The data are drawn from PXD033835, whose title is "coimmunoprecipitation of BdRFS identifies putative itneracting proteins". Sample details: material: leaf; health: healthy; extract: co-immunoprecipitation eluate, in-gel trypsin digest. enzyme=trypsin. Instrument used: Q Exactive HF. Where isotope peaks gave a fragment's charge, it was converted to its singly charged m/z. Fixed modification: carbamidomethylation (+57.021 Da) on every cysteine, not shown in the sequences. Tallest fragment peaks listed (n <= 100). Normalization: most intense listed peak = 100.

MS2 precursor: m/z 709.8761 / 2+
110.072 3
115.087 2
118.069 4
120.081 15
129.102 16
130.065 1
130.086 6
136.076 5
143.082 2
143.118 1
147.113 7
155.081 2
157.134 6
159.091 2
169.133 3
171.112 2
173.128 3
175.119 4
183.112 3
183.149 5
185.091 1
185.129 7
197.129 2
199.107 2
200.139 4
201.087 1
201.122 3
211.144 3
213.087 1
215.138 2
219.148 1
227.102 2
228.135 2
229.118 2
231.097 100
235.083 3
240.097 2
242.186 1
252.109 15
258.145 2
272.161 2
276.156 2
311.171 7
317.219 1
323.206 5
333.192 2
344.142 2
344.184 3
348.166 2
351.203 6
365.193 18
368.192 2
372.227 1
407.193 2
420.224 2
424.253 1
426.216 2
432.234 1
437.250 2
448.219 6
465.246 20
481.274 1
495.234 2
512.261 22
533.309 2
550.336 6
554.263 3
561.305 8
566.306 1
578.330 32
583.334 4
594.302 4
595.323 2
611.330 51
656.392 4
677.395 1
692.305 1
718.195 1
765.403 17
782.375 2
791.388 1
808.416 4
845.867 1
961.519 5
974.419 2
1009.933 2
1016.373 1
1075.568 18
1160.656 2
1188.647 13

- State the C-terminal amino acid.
  Residue: aspartate (D).

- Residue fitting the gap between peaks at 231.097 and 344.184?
  The distance between the peaks is 113.087, which fits the residue mass of leucine or isoleucine (L/I), 113.084.

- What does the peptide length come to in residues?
  It contains 13 residues.

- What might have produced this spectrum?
  NHLFVPGPVNIPD 0.99

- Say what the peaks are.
  - 110.072: immonium H
- 120.081: immonium F
- 155.081: PG internal
- 169.133: VP-CO internal
- 183.149: IP-CO internal
- 197.129: VP internal
- 200.139: NI-CO internal
- 211.144: IP internal
- 213.087: y2-H2O
- 228.135: NI internal
- 231.097: y2
- 235.083: b2-NH3
- 252.109: b2
- 311.171: PVN internal
- 344.184: y3
- 348.166: b3-NH3
- 351.203: VPGP internal
- 365.193: b3
- 368.192: GPVN internal
- 424.253: PVNI internal
- 465.246: PGPVN internal
- 495.234: b4-NH3
- 512.261: b4
- 578.330: PGPVNI internal
- 583.334: a5
- 594.302: b5-NH3
- 611.330: b5
- 765.403: b7
- 791.388: y8-NH3
- 808.416: y8
- 961.519: b9
- 1075.568: b10
- 1160.656: a11
- 1188.647: b11

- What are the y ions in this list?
  y2, y3 and y8.